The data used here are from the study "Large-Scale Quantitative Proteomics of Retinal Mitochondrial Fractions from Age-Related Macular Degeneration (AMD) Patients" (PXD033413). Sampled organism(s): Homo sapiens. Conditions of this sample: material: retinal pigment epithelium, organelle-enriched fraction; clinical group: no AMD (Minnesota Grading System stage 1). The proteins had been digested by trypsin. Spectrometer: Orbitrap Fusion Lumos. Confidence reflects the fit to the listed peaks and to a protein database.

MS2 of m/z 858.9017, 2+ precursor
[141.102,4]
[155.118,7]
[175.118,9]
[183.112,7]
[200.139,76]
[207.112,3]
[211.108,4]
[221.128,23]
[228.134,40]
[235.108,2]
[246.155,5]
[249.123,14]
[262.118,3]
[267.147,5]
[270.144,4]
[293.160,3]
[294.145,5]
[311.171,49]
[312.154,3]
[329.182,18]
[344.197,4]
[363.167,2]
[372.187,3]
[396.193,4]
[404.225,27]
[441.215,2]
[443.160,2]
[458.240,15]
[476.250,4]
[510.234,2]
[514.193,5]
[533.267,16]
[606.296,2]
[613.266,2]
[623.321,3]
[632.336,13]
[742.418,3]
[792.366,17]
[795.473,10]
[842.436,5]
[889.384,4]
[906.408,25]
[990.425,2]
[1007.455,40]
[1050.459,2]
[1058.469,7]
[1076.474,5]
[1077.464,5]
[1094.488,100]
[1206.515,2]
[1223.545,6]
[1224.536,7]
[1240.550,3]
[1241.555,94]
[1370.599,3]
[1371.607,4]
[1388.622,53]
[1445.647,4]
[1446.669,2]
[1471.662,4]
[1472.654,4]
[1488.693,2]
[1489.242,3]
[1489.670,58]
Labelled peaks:
m/z 175.118: y(1) +R
m/z 246.155: y(2) +A
m/z 404.225: y(4) +GT
m/z 533.267: y(5) +E
m/z 632.336: y(6) +V
m/z 792.366: y(7) +C[Carbamidomethyl]
m/z 906.408: y(8) +N
m/z 1007.455: y(9) +T
m/z 1094.488: y(10) +S
m/z 1241.555: y(11) +F
m/z 1388.622: y(12) +F
m/z 1489.670: y(13) +T
m/z 228.134: b(2) +NI
m/z 329.182: b(3) +T
m/z 476.250: b(4) +F
m/z 623.321: b(5) +F
m/z 1370.599: b(12)
m/z 889.384: y(8)-17
m/z 990.425: y(9)-17
m/z 1076.474: y(10)-18
m/z 1077.464: y(10)-17
m/z 1223.545: y(11)-18
m/z 1224.536: y(11)-17
m/z 1371.607: y(12)-17
m/z 1472.654: y(13)-17
m/z 211.108: b(2)-17
m/z 311.171: b(3)-18
m/z 312.154: b(3)-17
m/z 458.240: b(4)-18
m/z 606.296: b(5)-17
m/z 200.139: a(2)
m/z 207.112: int FS-28
m/z 221.128: int TF-28
m/z 235.108: int FS
m/z 249.123: int TF
m/z 396.193: int TFF
Best hit: NITFFSTNC[Carbamidomethyl]VEGTAR (99%)
Mass error: -2.8 ppm | Bond coverage: 13 of 14 | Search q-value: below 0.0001 | Protein: Sodium/potassium-transporting ATPase subunit alpha-3 (ATP1A3, P13637) | Residues: 231-245 | Organism: Homo sapiens